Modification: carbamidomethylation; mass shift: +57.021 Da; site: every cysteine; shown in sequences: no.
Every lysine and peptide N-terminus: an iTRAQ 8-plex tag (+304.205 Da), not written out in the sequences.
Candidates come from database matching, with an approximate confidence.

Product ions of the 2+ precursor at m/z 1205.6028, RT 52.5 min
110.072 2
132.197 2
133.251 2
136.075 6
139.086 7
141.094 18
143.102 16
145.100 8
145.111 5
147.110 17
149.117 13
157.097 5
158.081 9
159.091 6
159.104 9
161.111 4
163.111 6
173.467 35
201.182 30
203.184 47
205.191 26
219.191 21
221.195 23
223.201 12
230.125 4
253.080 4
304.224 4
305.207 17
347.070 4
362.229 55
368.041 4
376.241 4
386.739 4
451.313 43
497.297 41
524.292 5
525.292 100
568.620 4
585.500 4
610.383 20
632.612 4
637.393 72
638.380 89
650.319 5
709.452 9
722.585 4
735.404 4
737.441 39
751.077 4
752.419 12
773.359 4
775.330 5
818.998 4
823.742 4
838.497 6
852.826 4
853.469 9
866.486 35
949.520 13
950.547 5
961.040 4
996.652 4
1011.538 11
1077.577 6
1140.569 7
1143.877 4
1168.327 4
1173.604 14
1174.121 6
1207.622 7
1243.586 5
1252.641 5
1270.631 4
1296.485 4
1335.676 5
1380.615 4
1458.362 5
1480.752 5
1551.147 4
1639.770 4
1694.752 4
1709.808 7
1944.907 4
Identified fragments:
y1 +K 451.313
y2 +W 637.393
y3 +D 752.419
y4 +T 853.469
y6 +GT 1011.538
y7 +E 1140.569
b1 +G 362.229
b2 +Y 525.292
b3 +I 638.380
b4 +V 737.441
b5 +E 866.486
b8 +M[Oxidation]QE 1270.631
y3-NH3 735.404
b6-CH4SO 949.520
b7-CH4SO 1077.577
b8-H2O 1252.641
b13-CH4SO 1709.808
a2 497.297
a3 610.383
a4 709.452
a5 838.497
p-CH4SO(2+) 1173.604
Imm-Y 136.075
Imm-W 159.091
Peptide call: GYIVEM[Oxidation]QEEGTTDWK
Confidence: firm, 99%
Mods: oxidation on M6
Precursor error: -3.0 ppm
Explained intensity: 56%
Bond coverage: 11 of 14
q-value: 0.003

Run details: Source species: Sus scrofa domesticus. The protease here was trypsin. Precursors were fragmented using HCD; instrument: Orbitrap Fusion.